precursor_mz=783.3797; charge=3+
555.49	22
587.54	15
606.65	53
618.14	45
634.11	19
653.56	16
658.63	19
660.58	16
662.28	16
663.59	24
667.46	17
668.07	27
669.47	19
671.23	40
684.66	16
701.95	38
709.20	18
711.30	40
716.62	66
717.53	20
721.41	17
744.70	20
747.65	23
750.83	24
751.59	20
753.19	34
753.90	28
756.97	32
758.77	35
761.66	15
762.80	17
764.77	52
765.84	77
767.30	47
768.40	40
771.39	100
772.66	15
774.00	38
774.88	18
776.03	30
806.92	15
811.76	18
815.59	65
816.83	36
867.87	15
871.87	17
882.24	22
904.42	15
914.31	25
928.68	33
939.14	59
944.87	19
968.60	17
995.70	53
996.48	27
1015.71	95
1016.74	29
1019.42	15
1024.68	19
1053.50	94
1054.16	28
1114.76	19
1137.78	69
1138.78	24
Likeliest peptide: FSWTEHWYPVSLVEDLDPK
Reliability: 99%
Modified residues: none; Precursor neutral mass: 2347.117 Da; Residues the ladder does not order: F1-T4, E5-Y8, D17-K19
Matched peaks: 587.54 = y5, 606.65 = y11 2+, 618.14 = b9 2+, 658.63 = b10-H2O 2+, 667.46 = b10 2+, 711.30 = b11 2+, 716.62 = y6, 717.53 = y6 M+1, 815.59 = y7, 914.31 = y15 2+, 928.68 = y8, 939.14 = b15 2+, 995.70 = b16 2+, 1015.71 = y9, 1016.74 = y9 M+1, 1114.76 = y10, 1137.78 = b8, 1138.78 = b8 M+1

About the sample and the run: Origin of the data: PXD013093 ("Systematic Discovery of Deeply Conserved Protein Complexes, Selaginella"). Sample: Selaginella moellendorffii. The sample: run type: fraction series; material: green tissue; extract: native protein extract, size exclusion chromatography; fraction: SEC fraction 06. Digestion of the proteins employed trypsin. MS instrument: Orbitrap Fusion Lumos. Fragment masses are of low resolution, good to about 0.5 m/z.